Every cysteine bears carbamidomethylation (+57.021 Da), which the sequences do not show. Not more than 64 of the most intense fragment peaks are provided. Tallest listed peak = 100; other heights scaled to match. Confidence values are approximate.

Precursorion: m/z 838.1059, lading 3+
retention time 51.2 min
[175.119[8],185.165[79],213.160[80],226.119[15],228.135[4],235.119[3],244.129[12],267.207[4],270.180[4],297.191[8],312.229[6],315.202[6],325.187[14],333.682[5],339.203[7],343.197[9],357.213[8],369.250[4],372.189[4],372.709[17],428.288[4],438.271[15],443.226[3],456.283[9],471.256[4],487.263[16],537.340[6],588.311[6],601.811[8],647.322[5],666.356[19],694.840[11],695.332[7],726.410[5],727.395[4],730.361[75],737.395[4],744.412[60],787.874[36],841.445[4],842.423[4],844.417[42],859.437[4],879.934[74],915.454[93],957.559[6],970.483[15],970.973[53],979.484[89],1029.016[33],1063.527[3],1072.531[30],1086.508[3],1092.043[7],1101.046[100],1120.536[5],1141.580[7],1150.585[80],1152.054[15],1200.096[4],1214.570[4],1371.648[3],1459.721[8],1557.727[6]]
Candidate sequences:
1. LVVGSVQAAIDAGELTEDTRPGASR | 99%
Mods: none | Molecular formula: C105H178N32O39 | Monoisotopic mass: 2511.2929 Da | Precursor mass error: +1.2 ppm | Matched intensity: 86% | Bonds covered: 16 of 24 | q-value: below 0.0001 | Protein: Sulfate adenylyltransferase subunit 2 (cysD, Q0RNX9) | Species: Frankia alni | Neutral mass: 2511.296 Da
What each peak is: 175.119 y1, 185.165 a2, 213.160 b2, 226.119 int PGA, 228.135 int VQ, 244.129 int VGS, 312.229 b3, 343.197 int VVGS, 369.250 b4, 372.189 int GSVQ, 372.709 y7(2+), 428.288 a5, 438.271 b5-H2O, 456.283 b5, 487.263 y5, 537.340 b6-H2O, 601.811 y11(2+), 694.840 y13(2+), 730.361 y14(2+), 744.412 y7, 787.874 y15(2+), 844.417 y16(2+), 859.437 y8, 879.934 y17(2+), 915.454 y18(2+), 970.973 y19-NH3(2+), 979.484 y19(2+), 1029.016 y20(2+), 1063.527 y21-H2O(2+), 1072.531 y21(2+), 1092.043 y22-H2O(2+), 1101.046 y22(2+), 1141.580 y23-H2O(2+), 1150.585 y23(2+), 1371.648 y13-NH3, 1459.721 y14, 1557.727 y15-NH3

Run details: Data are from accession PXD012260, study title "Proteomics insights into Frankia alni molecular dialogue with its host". Biological source: Frankia alni ACN14a. Experimental condition: strain: ACN14a. Proteins were subjected to digestion with trypsin. Instrument = Q Exactive.